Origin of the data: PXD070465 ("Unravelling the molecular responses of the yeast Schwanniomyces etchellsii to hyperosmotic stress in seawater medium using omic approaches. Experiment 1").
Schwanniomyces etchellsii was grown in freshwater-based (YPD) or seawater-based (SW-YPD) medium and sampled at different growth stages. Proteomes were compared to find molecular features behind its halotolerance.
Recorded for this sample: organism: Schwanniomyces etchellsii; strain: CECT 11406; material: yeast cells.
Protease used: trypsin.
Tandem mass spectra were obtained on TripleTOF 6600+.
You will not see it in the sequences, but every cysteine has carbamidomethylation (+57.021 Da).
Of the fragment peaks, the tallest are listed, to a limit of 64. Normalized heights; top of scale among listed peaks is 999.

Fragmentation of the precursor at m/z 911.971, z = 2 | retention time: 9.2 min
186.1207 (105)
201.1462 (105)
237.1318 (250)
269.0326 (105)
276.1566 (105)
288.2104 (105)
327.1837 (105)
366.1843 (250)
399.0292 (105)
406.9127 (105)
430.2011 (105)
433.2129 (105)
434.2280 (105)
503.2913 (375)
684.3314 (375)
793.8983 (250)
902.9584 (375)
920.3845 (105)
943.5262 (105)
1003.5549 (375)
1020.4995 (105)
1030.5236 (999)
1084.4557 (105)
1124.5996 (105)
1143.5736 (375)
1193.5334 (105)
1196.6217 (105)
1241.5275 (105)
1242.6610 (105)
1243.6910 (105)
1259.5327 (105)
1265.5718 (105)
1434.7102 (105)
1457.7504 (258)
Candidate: VHENTVISTTSHAGTIR
Est. probability: 90%
Other possibilities: nothing close
Modifications: none | Intensity explained: 37% | Cleavages seen: 5 of 16 | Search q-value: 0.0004 | Precursor neutral mass: 1821.927 Da
Marked peaks: b2 237.1318; y15++ 793.8983; p-H2O++ 902.9584; y10 1030.5236; y12 1242.6610; b14 1434.7102; y14 1457.7504